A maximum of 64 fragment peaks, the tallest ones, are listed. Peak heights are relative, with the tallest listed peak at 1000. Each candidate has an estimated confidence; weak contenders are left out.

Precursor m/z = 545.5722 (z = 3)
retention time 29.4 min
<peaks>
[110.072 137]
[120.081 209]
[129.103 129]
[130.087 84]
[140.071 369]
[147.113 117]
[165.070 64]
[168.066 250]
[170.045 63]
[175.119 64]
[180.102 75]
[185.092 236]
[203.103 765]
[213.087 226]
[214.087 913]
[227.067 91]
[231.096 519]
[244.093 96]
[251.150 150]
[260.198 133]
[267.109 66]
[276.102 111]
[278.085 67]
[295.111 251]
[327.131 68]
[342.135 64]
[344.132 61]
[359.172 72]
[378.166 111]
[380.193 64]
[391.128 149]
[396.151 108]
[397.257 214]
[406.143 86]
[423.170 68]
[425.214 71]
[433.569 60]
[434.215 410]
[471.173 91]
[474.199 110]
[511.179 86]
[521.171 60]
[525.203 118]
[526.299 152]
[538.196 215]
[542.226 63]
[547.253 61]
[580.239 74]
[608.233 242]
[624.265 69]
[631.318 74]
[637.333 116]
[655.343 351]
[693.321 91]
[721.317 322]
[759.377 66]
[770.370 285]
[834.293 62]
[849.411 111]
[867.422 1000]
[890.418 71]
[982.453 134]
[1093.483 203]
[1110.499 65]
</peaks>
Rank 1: TEFM[+15.9949]QDPDEEHLK - 99%
Monoisotopic mass: 1633.6930 Da
Mass error: +1.1 ppm
Cleavages seen: 11 of 12
From protein: PDZ and LIM domain protein 7 (PDLIM7, Q9NR12)
Protein's organism: Homo sapiens
Order not fixed by the main ion series: T1-E2
Peak assignments:
mz,ion
867.422,y7
203.103,a2
231.096,b2
434.215,y7(2+)
655.343,y5
721.317,int. PDEEHL
770.370,y6
295.111,int. FM[+15.9949]
608.233,int. PDEEH
213.087,b2-H2O
538.196,int. FM[+15.9949]QD
397.257,y3
120.081,imm F
1093.483,y9-NH3
526.299,y4
251.150,int. HL
391.128,int. M[+15.9949]QD
110.072,imm H
982.453,y8
260.198,y2
129.103,y1-H2O
525.203,b4
147.113,y1
637.333,y5-H2O
849.411,y7-H2O
276.102,int. M[+15.9949]Q
378.166,b3
396.151,int. EEH
244.093,int. QD
471.173,int. PDEE
511.179,int. DEEH
130.087,y1-NH3
425.214,y7-H2O(2+)
423.170,int. FM[+15.9949]Q
267.109,int. EH
1110.499,y9
380.193,int. EHL

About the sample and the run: Species: Homo sapiens. Which fragmentation method? HCD.